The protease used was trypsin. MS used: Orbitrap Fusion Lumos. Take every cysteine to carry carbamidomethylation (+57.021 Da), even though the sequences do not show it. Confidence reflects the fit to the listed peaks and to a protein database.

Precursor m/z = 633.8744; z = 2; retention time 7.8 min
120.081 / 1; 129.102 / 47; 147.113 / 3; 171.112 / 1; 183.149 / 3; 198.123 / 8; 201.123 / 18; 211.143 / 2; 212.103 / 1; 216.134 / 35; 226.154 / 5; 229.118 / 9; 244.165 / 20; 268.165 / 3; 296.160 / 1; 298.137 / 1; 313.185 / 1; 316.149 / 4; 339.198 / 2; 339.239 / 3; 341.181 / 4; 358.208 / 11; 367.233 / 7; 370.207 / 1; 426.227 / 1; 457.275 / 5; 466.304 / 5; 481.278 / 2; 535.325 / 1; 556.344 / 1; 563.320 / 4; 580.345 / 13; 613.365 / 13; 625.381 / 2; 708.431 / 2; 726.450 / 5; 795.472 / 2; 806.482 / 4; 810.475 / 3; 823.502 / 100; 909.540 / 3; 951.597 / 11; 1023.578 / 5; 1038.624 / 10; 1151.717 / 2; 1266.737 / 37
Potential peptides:
1. DLSKPIGVVNPK [firm, 99%]
Mods: none
Chemical formula: C57H99N15O17
Precursor mass error: -0.1 ppm
Explained intensity: 96%
Residues whose order the peaks leave open: none
Assignments: [(129.10, "y1-H2O"), (147.11, "y1"), (171.11, "int(IG)"), (183.15, "int(PI-CO)"), (198.12, "int(SK-H2O)"), (201.12, "a2"), (211.14, "int(PI)"), (212.10, "int(NP)"), (216.13, "int(SK)"), (226.15, "y2-H2O"), (229.12, "b2"), (244.17, "y2"), (268.17, "int(PIG)"), (298.14, "b3-H2O"), (313.19, "int(SKP)"), (316.15, "b3"), (339.24, "int(KPI)"), (341.18, "y3-NH3"), (358.21, "y3"), (367.23, "int(PIGV)"), (370.21, "int(GVVN)"), (457.28, "y4"), (466.30, "int(PIGVV)"), (556.34, "y5"), (580.35, "int(PIGVVN)"), (613.37, "y6"), (726.45, "y7"), (806.48, "y8-NH3"), (810.48, "b8"), (823.50, "y8"), (909.54, "b9"), (951.60, "y9"), (1023.58, "b10"), (1038.62, "y10"), (1151.72, "y11"), (1266.74, "parent")]